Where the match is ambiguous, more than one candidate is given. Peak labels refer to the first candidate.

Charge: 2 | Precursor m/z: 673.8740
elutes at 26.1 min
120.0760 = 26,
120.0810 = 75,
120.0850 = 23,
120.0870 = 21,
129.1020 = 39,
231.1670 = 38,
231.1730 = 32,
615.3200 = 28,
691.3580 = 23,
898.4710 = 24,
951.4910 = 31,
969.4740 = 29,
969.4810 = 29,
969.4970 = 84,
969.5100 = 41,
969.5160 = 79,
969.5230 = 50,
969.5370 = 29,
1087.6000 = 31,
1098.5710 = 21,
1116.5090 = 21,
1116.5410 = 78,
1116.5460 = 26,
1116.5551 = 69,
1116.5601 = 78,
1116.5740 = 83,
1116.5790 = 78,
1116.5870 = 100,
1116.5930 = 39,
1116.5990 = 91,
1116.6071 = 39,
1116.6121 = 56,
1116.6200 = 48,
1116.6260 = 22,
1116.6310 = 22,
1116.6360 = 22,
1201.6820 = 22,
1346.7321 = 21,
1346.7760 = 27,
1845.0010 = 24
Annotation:
y(2)+ +IV	231.1730
b(10)+	898.4710
b(11)+ +A	969.4970
b(12)+ +F	1116.5740
b(13)++ +I	615.3200
b(11)-H2O+	951.4910
b(12)-H2O+	1098.5710
parent+	1346.7321
imm. F	120.0810
Candidate: GPLSAKGTADAFIV
Certainty: fairly high
Modifications: none
Elemental formula: C61H99N15O19
Calculated monoisotopic mass: 1345.7242 Da
Error: +6.9 ppm
Intensity explained: 23%
Bonds covered: 4 of 13
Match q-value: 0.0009
Organism: Homo sapiens
Measured neutral mass: 1345.733 Da
Order taken from the database: G1-D10

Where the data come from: The sample was obtained from Homo sapiens. Sample preparation did not include digestion with a protease. Acquisition was done on TripleTOF 5600.